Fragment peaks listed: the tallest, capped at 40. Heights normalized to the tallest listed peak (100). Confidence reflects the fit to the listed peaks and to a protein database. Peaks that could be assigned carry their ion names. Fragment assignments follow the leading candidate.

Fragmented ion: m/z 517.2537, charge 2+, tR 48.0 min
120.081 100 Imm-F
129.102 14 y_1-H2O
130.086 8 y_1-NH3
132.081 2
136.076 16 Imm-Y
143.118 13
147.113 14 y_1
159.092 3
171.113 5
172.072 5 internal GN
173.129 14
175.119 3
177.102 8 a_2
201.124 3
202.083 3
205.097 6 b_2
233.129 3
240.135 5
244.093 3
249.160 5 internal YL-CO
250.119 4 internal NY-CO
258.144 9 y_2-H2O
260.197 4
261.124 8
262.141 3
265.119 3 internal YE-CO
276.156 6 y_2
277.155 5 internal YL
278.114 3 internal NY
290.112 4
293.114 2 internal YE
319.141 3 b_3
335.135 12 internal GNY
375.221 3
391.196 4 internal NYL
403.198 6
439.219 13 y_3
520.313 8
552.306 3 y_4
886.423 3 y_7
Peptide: FGNYLYEK
Estimated probability: 99%
Modifications: none; Calculated monoisotopic mass: 1032.4916 Da; Precursor error: +1.2 ppm; Intensity explained: 72%; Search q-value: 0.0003; Protein: Haem-binding uptake Tiki superfamily ChaN domain-containing protein (TDE_1290, Q73N65); Neutral mass: 1032.493 Da

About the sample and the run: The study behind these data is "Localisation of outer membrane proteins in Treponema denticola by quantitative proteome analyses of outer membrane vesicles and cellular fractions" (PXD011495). Sample: Treponema denticola ATCC 35405. Conditions of this sample: strain: ATCC 35405. The digestion used trypsin. Tandem mass spectra were obtained on Q Exactive by means of HCD fragmentation.